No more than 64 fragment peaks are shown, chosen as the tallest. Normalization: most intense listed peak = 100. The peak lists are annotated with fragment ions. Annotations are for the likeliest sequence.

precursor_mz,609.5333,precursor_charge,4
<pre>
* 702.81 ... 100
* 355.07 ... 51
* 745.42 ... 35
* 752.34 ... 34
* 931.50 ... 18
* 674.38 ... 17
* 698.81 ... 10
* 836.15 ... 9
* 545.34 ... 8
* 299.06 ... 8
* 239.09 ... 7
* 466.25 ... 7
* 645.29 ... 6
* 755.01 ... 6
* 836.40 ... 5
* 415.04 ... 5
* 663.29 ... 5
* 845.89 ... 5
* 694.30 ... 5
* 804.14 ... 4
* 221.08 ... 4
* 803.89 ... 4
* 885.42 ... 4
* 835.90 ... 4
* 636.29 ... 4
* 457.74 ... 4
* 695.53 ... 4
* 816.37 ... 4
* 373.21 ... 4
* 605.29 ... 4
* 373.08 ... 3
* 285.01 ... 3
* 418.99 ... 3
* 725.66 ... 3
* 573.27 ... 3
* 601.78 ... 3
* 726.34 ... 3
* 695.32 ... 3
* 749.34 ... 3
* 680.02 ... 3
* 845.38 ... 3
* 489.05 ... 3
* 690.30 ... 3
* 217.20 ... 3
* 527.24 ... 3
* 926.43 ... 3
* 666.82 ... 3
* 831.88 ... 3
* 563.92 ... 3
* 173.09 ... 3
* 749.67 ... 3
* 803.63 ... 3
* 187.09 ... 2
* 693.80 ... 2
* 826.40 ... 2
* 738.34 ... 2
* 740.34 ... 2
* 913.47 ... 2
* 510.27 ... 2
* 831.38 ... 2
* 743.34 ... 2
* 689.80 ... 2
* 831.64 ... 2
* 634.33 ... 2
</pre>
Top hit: no peptide assigned
Neutral mass: 2434.104 Da

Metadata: Sample organism: Mus musculus. Conditions of this sample: strain: NRAS-mutated mouse melanoma cells; material: cultured melanoma cells; medium: HAM F-12 with 10% fetal bovine serum; extract: anti-ARAF immunoprecipitation, on-bead tryptic digest. Digestion enzyme: trypsin. Peptides were fragmented with HCD and the spectra were recorded on Q Exactive HF-X.